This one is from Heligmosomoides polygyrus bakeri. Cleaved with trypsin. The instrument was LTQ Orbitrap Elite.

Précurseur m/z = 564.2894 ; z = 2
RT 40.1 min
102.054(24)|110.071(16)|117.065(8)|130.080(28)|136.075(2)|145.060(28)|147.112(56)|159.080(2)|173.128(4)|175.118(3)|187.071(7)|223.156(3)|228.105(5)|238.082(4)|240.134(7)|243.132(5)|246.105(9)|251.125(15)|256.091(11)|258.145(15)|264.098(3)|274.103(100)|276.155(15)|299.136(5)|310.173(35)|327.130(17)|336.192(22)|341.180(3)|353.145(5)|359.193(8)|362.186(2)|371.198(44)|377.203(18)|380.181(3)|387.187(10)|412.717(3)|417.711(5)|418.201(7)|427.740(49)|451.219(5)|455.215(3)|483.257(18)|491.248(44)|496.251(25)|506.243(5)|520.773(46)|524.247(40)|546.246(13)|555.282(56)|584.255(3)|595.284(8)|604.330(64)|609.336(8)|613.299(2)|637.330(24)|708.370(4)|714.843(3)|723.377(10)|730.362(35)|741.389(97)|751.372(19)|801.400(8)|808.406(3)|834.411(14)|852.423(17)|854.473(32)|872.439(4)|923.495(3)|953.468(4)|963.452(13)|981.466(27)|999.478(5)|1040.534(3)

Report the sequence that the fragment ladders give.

Precursor m/z = 564.2894, charge = 2+, neutral mass = 1126.564 Da.

y-ion ladder, read starting at the C-terminus, from H2O plus a proton (19.018):
y1 147.112: +128.094 = K
y2 276.155: +129.043 = E
y3 377.203: +101.048 = T
y4 491.248: +114.045 = N
y5 604.330: +113.082 = L/I
y6 741.389: +137.059 = H
y7 854.473: +113.084 = L/I
y(n) 1040.534: +186.061 = a gap that could be W, or A + D, or E + G
What remains between the final y ion and the whole peptide (MH+)? 87.04 = S

The b ions, taken from the N-terminus, build up from a proton (1.007):
b2 145.060: +144.053 = a gap that could be G + S
b3 274.103: +129.043 = E
b4 387.187: +113.084 = L/I
b5 524.247: +137.060 = H
b6 637.330: +113.083 = L/I
b7 751.372: +114.042 = N
b8 852.423: +101.051 = T
b9 981.466: +129.043 = E
What remains between the final b ion and the whole peptide (MH+, less water)? 128.09 = K

Given the precursor mass, the b ion at 145.060 and the y ion at 1040.534 break bonds that are 57.02 apart: G

Record: peptide SGELHLNTEK, matched; mass 1126.562 Da, calculated. These steps cannot tell L from I.

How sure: 0.99
Fragment assignments: 147.112: y1 +K | 276.155: y2 +E | 377.203: y3 +T | 491.248: y4 +N | 604.330: y5 +L | 741.389: y6 +H | 371.198: y6++ | 854.473: y7 +L | 427.740: y7++ | 1040.534: y9 +GE | 520.773: y9++ | 145.060: b2 +SG | 274.103: b3 +E | 387.187: b4 +L | 524.247: b5 +H | 637.330: b6 +L | 751.372: b7 +N | 852.423: b8 +T | 981.466: b9 +E | 258.145: y2-H2O | 359.193: y3-H2O | 723.377: y6-H2O | 483.257: y8-H2O++ | 256.091: b3-H2O | 834.411: b8-H2O | 417.711: b8-H2O++ | 418.201: b8-NH3++ | 963.452: b9-H2O | 117.065: a2 | 496.251: a5 | 609.336: a6 | 953.468: a9 | 555.282: precursor-H2O++ | 187.071: int GE | 243.132: int EL | 102.054: imm E | 110.071: imm H